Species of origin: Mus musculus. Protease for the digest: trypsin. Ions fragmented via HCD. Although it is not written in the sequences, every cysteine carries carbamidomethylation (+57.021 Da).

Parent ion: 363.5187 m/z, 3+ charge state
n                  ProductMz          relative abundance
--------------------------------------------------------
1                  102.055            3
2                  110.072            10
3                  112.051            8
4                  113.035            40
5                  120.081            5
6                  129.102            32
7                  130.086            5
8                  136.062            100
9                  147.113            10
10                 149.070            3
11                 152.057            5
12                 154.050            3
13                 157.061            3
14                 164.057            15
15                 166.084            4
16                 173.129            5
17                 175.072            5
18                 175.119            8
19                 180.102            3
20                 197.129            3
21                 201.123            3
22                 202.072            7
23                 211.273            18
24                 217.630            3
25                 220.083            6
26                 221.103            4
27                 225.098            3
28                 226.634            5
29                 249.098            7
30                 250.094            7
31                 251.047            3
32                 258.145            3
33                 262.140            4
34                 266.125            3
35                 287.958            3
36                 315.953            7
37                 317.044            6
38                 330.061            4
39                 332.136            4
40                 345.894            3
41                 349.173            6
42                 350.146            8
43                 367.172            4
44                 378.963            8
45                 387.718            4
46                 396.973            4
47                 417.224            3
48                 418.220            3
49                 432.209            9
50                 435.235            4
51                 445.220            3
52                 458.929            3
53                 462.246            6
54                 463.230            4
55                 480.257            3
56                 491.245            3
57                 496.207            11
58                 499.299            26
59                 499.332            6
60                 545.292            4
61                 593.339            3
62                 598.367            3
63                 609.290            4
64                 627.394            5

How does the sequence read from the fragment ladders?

The precursor's neutral mass is 1087.534 Da, given m/z 363.5187 and charge 3+.

y ladder as read from the C-terminus, with water plus a proton (19.018) as the base:
y1 147.113: +128.095 = K
y2 262.140: +115.027 = D
y3 349.173: +87.033 = S
y4 496.207: +147.034 = M(+15.99)
y5 609.290: +113.083 = L/I
From the final y ion to the whole peptide (MH+): 479.25 = a gap, left open

b fragments, read from the N-terminus, starting with one proton (1.007):
b2 266.125: +265.118 = possibly H + Q (order not shown)
b3 367.172: +101.047 = T
b4 480.257: +113.085 = L/I
b5 593.339: +113.082 = L/I

From these steps alone: <gap 265.118>TLLM[Oxidation]SDK. Leu and Ile weigh the same, so both are written L.

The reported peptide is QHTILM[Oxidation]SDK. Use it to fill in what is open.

QH weighs 265.117, for the gap of 265.118.
Calculated mass 1087.533 Da; observed 1087.534 Da.

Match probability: 99%
What each peak is: 110.072 Imm-H, 129.102 y1-18, 130.086 y1-17, 147.113 y1, 166.084 y3-18^2, 249.098 b2-17, 262.140 y2, 266.125 b2, 349.173 y3, 350.146 b3-17, 367.172 b3, 432.209 y4-64, 462.246 b4-18, 463.230 b4-17, 480.257 b4, 496.207 y4, 545.292 y5-64, 593.339 b5, 609.290 y5